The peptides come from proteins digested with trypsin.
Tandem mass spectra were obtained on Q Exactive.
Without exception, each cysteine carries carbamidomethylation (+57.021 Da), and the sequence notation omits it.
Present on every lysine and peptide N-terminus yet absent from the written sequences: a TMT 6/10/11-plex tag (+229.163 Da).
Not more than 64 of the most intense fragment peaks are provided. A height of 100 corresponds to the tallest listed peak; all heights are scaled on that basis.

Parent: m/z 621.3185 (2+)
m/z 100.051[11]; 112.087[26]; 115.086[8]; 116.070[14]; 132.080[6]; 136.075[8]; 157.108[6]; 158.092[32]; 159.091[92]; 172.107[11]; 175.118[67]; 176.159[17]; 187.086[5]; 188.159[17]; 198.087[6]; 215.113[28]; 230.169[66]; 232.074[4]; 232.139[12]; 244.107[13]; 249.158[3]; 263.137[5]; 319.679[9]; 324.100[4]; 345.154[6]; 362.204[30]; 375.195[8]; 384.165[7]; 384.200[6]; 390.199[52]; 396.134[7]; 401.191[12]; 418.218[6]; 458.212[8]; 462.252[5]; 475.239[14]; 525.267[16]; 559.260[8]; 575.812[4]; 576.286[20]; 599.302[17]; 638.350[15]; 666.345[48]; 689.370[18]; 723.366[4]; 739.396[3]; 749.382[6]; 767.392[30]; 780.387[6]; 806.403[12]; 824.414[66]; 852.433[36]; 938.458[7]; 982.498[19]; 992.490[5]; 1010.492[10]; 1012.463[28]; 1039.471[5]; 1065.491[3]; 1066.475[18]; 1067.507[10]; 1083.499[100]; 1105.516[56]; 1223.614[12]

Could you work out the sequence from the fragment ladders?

Precursor m/z 621.3185, charge 2+, neutral mass 1240.622 Da.

y-ion ladder, read starting at the C-terminus, from H2O plus a proton (19.018):
y1 175.118: +156.100 = R
y2 232.139: +57.021 = G
y3 418.218: +186.079 = W
y4 475.239: +57.021 = G
y5 576.286: +101.047 = T
y6 689.370: +113.084 = L/I
y7 852.433: +163.063 = Y
From the last y ion up to MH+: 389.20 = C(+57.02) with the terminal +229.16

Starting from a proton (1.007), the b series reads from the N-terminus:
b1 390.199: +389.192 = C(+57.02) with the terminal +229.16
b3 666.345: +276.146 = possibly L/I + Y
b4 767.392: +101.047 = T
b5 824.414: +57.022 = G
b6 1010.492: +186.078 = W
b7 1067.507: +57.015 = G
MH+ minus water minus the last b ion: 156.11 = R

The peptide comes out as CYITGWGR, calculated mass 1240.623 Da. The masses do not tell L from I, so that choice is not read from the ladders.

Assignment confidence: 99%
Identified fragments: 175.118 = y1, 232.139 = y2, 418.218 = y3, 475.239 = y4, 576.286 = y5, 689.370 = y6, 852.433 = y7, 390.199 = b1, 666.345 = b3, 767.392 = b4, 824.414 = b5, 1010.492 = b6, 1067.507 = b7, 157.108 = y1-H2O, 158.092 = y1-NH3, 215.113 = y2-NH3, 401.191 = y3-NH3, 458.212 = y4-NH3, 559.260 = y5-NH3, 749.382 = b4-H2O, 806.403 = b5-H2O, 992.490 = b6-H2O, 362.204 = a1, 525.267 = a2, 638.350 = a3, 739.396 = a4, 982.498 = a6, 244.107 = internal GW, 345.154 = internal TGW, 112.087 = Imm-R-NH3, 136.075 = Imm-Y, 159.091 = Imm-W, 230.169 = tag ion